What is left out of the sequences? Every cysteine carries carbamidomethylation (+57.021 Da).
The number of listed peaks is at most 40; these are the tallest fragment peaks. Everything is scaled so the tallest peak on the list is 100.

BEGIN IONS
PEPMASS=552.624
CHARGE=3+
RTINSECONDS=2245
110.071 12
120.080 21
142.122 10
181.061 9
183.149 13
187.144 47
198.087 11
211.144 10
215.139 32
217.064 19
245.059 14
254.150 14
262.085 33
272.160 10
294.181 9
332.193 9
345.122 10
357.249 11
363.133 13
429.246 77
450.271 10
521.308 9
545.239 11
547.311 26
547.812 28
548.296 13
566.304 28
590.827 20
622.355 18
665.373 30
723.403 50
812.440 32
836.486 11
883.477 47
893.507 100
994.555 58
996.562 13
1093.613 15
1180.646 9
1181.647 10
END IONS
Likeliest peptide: M(ox)NTISPLAFVHPNAK, 0.99
Mods: oxidation on M1
Formula: C74H118N20O21S
Theoretical neutral mass: 1654.8501 Da
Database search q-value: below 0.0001
Residues whose order the peaks leave open: M1-N2, N13-K15
Peak assignments: 429.246 y4+; 883.477 y8+; 187.144 int TI-CO; 262.085 b2+; 215.139 int TI; 812.440 y7+; 665.373 y6+; 547.812 y10++ isotope; 566.304 y5+; 547.311 y10++; 120.080 immonium F; 590.827 y11++; 1093.613 y10+; 245.059 b2-NH3+; 183.149 int PL-CO; 363.133 b3+; 996.562 y9+; 110.071 immonium H; 198.087 b2-CH4SO+; 545.239 b5-H2O+; 345.122 b3-H2O+; 1181.647 y11+ isotope; 211.144 int PL; 1180.646 y11+; 332.193 y3+

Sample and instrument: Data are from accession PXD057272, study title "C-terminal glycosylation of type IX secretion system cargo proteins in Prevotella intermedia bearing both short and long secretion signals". Species sampled: Prevotella intermedia ATCC 25611 = DSM 20706. The sample: strain: ATCC 25611; medium: brain-heart infusion and tryptic soy broth with hemin, vitamin K and cysteine; time: 24 h growth. Proteolysis: trypsin. Instrument: Orbitrap Fusion Lumos.